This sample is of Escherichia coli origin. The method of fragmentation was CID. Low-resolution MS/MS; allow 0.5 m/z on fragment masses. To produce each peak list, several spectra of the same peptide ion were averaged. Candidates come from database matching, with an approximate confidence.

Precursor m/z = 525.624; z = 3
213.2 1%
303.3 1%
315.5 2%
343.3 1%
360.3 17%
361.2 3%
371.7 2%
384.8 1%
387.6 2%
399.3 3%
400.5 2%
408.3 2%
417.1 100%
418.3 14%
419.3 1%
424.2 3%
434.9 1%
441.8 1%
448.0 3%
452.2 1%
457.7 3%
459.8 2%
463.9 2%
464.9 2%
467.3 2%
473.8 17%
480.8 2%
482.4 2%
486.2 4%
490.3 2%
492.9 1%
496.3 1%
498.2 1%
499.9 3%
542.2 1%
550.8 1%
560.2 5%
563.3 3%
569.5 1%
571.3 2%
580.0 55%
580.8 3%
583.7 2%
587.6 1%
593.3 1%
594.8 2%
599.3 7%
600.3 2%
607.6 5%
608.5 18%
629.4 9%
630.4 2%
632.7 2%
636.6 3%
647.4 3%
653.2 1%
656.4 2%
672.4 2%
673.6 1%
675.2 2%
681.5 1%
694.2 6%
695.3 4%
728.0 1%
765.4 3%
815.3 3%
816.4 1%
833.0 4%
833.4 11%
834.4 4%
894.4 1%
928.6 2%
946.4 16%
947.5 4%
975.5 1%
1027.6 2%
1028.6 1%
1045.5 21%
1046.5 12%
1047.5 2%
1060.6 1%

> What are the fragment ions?
360.3 = y3 +GQR | 417.1 = y4 +G | 629.4 = y6 +VL | 928.6 = y9 +SVL | 560.2 = b5 | 647.4 = b6 +S | 833.4 = b8 +SV | 946.4 = b9 +L | 473.8 = b9^2 | 1045.5 = b10 +V | 580.0 = b11^2 +L | 608.5 = b12^2 +G | 815.3 = b8-H2O | 361.2 = y3 M+1 | 418.3 = y4 M+1 | 630.4 = y6 M+1 | 816.4 = b8-H2O M+1 | 834.4 = b8 M+1 | 947.5 = b9 M+1 | 1046.5 = b10 M+1

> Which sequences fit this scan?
{"LLM[Oxidation]GESSVLVLGGQR": "99%"}

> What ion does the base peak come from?
m/z 417.1 is assigned as y4, that is, the last 4 residues (GGQR), charge 1+.

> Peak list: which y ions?
y3, y4, y6 and y9.